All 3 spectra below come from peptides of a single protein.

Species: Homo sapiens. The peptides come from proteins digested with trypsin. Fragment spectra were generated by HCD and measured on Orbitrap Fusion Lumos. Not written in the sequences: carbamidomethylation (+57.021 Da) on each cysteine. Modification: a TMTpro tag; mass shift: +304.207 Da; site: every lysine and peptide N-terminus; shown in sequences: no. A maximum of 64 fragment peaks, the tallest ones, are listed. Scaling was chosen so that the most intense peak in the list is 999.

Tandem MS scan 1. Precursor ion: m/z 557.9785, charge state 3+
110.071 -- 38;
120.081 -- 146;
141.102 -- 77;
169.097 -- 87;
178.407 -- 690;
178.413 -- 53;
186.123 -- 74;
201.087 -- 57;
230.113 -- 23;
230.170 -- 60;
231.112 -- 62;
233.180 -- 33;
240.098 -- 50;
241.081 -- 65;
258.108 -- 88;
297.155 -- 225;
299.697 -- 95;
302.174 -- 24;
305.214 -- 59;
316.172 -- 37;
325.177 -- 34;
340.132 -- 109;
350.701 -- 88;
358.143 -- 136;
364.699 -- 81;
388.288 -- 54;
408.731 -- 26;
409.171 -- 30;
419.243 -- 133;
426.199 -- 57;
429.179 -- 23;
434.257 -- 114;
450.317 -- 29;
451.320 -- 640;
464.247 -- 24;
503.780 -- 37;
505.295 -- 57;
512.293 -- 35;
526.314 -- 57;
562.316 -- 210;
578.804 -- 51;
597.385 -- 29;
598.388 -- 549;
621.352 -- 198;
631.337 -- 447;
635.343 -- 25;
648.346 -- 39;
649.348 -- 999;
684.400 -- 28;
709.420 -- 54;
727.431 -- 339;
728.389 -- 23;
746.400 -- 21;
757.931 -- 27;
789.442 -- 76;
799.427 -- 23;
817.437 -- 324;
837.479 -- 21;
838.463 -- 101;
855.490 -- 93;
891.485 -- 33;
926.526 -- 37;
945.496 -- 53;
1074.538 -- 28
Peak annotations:
451.320: y1
598.388: y2
299.697: y2 2+
727.431: y3
855.490: y4
926.526: y5
512.293: y6 2+
434.257: b1
505.295: b2
562.316: b3
649.348: b4
746.400: b5
817.437: b6
945.496: b7
1074.538: b8
709.420: y3-H2O
837.479: y4-H2O
838.463: y4-NH3
419.243: y4-H2O 2+
503.780: y6-NH3 2+
631.337: b4-H2O
728.389: b5-H2O
799.427: b6-H2O
621.352: a4
789.442: a6
141.102: internal PA-CO
169.097: internal PA
230.113: internal QE-CO
240.098: internal QE-H2O
258.108: internal QE
297.155: internal PAQ
426.199: internal PAQE
120.081: Imm-F
305.214: cleaved tag
Likeliest peptide: EAGSPAQEFK
Probability: 0.99

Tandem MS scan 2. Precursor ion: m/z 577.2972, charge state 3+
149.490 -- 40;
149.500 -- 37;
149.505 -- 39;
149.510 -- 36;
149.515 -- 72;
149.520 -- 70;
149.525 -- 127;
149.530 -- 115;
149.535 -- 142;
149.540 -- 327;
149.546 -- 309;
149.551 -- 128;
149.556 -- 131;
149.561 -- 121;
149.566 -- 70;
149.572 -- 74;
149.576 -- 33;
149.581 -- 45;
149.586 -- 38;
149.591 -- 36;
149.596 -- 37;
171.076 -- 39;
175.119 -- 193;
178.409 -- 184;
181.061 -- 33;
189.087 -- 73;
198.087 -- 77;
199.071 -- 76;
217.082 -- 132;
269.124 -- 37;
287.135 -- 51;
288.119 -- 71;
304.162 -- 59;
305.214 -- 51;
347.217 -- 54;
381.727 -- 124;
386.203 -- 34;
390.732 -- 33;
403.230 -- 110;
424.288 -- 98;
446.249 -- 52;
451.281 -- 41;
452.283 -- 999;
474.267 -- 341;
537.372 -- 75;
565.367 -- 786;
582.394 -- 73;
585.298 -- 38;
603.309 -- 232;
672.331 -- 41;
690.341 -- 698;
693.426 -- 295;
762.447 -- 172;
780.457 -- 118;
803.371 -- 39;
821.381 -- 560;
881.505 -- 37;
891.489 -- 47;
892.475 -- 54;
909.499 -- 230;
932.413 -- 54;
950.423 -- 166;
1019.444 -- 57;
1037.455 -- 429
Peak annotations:
175.119: y1
304.162: y2
403.230: y3
474.267: y4
603.309: y5
690.341: y6
821.381: y7
950.423: y8
1037.455: y9
452.283: b1
565.367: b2
693.426: b3
780.457: b4
909.499: b5
287.135: y2-NH3
386.203: y3-NH3
585.298: y5-H2O
672.331: y6-H2O
803.371: y7-H2O
932.413: y8-H2O
1019.444: y9-H2O
762.447: b4-H2O
891.489: b5-H2O
892.475: b5-NH3
424.288: a1
537.372: a2
881.505: a5
189.087: internal SE-CO
199.071: internal SE-H2O
217.082: internal SE
288.119: internal SEA
305.214: cleaved tag
Likeliest peptide: FIQSEMSEAVER
Probability: 0.99

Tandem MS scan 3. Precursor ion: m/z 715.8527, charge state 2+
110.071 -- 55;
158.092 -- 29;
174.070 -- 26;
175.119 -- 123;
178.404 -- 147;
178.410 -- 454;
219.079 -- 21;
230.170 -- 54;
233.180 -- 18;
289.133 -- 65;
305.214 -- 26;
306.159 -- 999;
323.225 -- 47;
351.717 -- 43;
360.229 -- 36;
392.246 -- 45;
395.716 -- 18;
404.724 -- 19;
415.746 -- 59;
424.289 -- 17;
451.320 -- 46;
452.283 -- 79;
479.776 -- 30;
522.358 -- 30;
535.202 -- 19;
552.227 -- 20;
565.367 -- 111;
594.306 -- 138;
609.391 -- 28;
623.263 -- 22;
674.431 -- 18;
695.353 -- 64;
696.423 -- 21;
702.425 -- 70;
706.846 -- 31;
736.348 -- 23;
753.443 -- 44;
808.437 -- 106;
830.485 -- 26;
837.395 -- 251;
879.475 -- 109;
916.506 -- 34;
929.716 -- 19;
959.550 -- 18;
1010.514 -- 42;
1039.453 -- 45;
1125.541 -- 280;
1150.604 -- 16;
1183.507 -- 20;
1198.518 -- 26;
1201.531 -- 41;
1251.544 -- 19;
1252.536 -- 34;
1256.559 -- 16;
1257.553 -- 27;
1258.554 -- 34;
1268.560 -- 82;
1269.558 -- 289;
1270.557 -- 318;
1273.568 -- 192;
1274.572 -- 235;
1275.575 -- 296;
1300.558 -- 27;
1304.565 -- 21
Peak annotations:
175.119: y1
306.159: y2
552.227: y4
623.263: y5
736.348: y6
837.395: y7
1039.453: y9
392.246: b1
594.306: b3
695.353: b4
808.437: b5
879.475: b6
1010.514: b7
1125.541: b8
158.092: y1-NH3
289.133: y2-NH3
535.202: y4-NH3
706.846: parent-H2O 2+
305.214: cleaved tag
Likeliest peptide: SSDTLAMDMR
Probability: 0.99

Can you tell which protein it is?
Protein PRRC2B (PRRC2B, Q5JSZ5).